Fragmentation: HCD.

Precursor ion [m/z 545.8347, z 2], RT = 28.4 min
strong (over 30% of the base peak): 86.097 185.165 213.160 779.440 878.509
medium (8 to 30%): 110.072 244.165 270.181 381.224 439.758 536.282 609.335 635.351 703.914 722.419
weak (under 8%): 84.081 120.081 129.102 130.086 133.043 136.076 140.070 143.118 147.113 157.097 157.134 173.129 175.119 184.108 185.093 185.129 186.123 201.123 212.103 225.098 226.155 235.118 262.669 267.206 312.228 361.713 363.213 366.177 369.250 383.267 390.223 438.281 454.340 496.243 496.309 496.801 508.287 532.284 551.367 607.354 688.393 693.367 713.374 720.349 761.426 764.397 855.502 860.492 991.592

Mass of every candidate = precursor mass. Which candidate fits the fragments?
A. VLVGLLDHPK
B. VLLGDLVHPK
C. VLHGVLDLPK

It is A, VLVGLLDHPK.

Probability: 0.99
Peak labels: 84.081 [immonium K-NH3], 86.097 [immonium L/I], 110.072 [immonium H], 129.102 [y1-H2O+], 130.086 [y1-NH3+], 147.113 [y1+], 157.097 [int. VG], 185.165 [a2+], 213.160 [b2+], 226.155 [y2-H2O+], 235.118 [int. HP], 244.165 [y2+], 270.181 [int. LVG], 312.228 [b3+], 361.713 [y6++], 363.213 [y3-H2O+], 366.177 [int. LDH], 369.250 [b4+], 381.224 [y3+], 383.267 [int. LVGL], 390.223 [y7++], 439.758 [y8++], 609.335 [y5+], 722.419 [y6+], 761.426 [y7-H2O+], 779.440 [y7+], 860.492 [y8-H2O+], 878.509 [y8+], 991.592 [y9+]